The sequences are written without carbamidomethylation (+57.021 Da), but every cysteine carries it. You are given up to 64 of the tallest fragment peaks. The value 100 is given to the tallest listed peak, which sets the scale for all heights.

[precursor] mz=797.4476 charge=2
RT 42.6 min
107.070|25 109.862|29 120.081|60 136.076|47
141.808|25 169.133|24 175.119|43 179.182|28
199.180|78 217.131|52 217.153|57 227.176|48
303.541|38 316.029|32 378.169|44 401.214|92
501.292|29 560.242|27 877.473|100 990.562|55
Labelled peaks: 175.119: y1 +R, 401.214: y3 +PE, 877.473: y7, 990.562: y8 +I, 227.176: b2 +IL, 199.180: a2, 378.169: internal TEF, 120.081: imm. F, 136.076: imm. Y
Best match: ILTEFIYTLVPER
Confidence in the match: probable
Modifications: none
Molecular formula: C76H120N16O21
Monoisotopic mass: 1592.8814 Da
Precursor error: -0.5 ppm
Matched intensity: 61%
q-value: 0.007
Measured neutral mass: 1592.881 Da
Order not fixed by the main ion series: T3-F5, Y7-V10, P11-E12

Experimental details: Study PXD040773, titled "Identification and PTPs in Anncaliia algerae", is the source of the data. The sample material stems from Anncaliia algerae. Recorded for this sample: material: purified polar tubes from germinated spores; extract: total extract: 2.5% SDS with 100 mM DTT. Proteolytic enzyme: trypsin. Data were collected with HCD fragmentation on Q Exactive HF.